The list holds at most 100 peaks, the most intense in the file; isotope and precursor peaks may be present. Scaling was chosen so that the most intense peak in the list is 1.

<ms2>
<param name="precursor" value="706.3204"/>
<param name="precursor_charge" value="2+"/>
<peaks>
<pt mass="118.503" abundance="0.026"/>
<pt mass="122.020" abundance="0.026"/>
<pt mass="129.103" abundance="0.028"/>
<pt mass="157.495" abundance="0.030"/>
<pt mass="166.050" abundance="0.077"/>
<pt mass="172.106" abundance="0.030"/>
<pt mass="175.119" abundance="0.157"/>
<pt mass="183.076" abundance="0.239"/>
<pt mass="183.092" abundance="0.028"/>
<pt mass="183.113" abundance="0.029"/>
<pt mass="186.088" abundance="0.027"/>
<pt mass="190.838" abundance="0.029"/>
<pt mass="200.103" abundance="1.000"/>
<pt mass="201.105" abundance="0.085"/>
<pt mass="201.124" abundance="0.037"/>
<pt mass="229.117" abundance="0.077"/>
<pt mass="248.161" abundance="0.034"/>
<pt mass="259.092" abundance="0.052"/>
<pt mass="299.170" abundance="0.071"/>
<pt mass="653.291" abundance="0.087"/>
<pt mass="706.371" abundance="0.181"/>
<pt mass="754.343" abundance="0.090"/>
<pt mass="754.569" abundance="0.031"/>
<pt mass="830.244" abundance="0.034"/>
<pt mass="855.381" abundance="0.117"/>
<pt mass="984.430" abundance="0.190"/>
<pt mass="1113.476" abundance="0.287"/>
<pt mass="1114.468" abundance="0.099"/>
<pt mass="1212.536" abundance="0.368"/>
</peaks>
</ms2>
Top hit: AQVEETTSEFDR
Confidence: confident
Modifications: none | Elemental formula: C58H90N16O25 | Calculated mass: 1410.6263 Da | Error: -0.0 ppm | Share of listed intensity explained: 81% | Bond coverage: 7 of 11 | Protein match: Chaperonin GroEL (groEL, P28598) | Location: 349-360 | Organism: Bacillus subtilis | Residues the ladder does not order: A1-Q2, S8-D11
What each peak is: a2 at 172.106, y1 at 175.119, b2-NH3 at 183.076, b2 at 200.103, b2+i at 201.105, internal-VE-CO at 201.124, internal-VE at 229.117, internal-EE at 259.092, b3 at 299.170, y5 at 653.291, y6 at 754.343, y7 at 855.381, y8 at 984.430, y9 at 1113.476, y10 at 1212.536

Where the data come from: Biological source: Bacillus subtilis subsp. subtilis str. 168. Conditions of this sample: strain: 168. Enzymatic digestion was performed using trypsin. The mass spectrometer used for acquisition was Q Exactive.